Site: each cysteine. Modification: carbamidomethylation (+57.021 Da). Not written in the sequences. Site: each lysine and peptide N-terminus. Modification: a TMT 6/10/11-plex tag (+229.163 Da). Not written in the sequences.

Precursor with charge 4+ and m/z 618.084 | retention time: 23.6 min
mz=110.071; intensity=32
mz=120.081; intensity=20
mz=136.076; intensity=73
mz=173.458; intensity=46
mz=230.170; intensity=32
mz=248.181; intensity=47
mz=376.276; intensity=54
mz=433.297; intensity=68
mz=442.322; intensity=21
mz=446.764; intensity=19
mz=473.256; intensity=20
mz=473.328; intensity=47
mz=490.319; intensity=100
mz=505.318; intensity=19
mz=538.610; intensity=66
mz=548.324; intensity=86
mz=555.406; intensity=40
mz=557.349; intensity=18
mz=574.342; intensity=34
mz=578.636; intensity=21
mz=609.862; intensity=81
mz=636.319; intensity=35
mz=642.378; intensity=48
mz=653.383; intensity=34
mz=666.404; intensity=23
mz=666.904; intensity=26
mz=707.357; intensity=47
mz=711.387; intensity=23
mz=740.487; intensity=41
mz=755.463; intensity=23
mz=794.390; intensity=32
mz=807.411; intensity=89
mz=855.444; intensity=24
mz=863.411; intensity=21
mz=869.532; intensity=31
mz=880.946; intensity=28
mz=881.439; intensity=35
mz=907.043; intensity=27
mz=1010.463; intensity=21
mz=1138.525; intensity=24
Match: QDYASSEQLAAIAHLHEK - secure, 99%
Chemical formula: C103[13C]8H175N27[15N]2O34 | Theoretical neutral mass: 2468.3065 Da | Explained intensity: 42% | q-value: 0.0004 | Residues the ladder does not order: Q1-D2, S6-E7, A11-A13
Matched peaks: y9++ 609.862, imm Y 136.076, y1 376.276, y3 642.378, b4 707.357, b3 636.319, y8++ 574.342, cleaved tag 230.170, b5 794.390, imm H 110.071, y10++ iso1 666.904, b8 1138.525, y4 755.463, y10++ 666.404, b7 1010.463, b6-H2O 863.411, b2 473.256, y2 505.318, y5++ 446.764
Probably co-isolated: IVLGQEQDSYGGK (3+), giving y2 433.297, b2 442.322, y3 490.319, b3 555.406, y4 653.383, b5 740.487, y6 855.444, b6 869.532

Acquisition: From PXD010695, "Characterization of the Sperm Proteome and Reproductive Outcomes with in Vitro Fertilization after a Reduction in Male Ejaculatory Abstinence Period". The sample was taken from Homo sapiens. The sample: material: sperm from semen; clinical group: normal. Protease: trypsin. Fragmentation by HCD; spectra measured on Orbitrap Fusion.